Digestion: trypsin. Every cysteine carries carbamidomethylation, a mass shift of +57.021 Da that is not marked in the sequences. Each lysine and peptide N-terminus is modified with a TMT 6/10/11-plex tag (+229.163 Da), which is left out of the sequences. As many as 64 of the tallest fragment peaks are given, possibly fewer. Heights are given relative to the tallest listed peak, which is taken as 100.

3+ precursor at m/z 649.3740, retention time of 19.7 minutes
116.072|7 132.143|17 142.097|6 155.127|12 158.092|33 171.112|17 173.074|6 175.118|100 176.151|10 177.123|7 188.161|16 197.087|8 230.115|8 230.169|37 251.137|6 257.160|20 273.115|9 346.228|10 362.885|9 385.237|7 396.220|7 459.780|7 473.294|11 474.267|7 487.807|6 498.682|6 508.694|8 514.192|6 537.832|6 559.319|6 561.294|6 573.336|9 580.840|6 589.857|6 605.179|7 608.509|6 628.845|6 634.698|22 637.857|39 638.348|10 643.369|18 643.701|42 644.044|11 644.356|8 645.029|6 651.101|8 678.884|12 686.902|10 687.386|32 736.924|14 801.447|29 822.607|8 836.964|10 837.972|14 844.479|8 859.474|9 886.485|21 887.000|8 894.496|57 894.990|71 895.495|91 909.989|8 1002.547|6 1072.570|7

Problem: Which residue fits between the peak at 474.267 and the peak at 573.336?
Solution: Gap of 99.069 observed, consistent with residue mass 99.068 for valine (V).

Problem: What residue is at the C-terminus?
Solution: Arginine, written R.

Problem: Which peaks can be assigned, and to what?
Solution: 175.12 (y1), 474.27 (y4), 573.34 (y5), 1072.57 (y11), 473.29 (b5^2+), 580.84 (b8^2+), 637.86 (b9^2+), 687.39 (b10^2+), 736.92 (b11^2+), 801.45 (b12^2+), 836.96 (b13^2+), 886.49 (b14^2+), 158.09 (y1-NH3), 257.16 (y2-NH3), 628.85 (b9-H2O^2+), 678.88 (b10-NH3^2+), 643.37 (prec-H2O^3+), 643.70 (prec-NH3^3+), 171.11 (int(AV)), 230.12 (int(AGT)), 230.17 (tag ion)

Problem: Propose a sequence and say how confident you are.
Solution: TKGEAGTGNVVEAVR
Match probability: 99%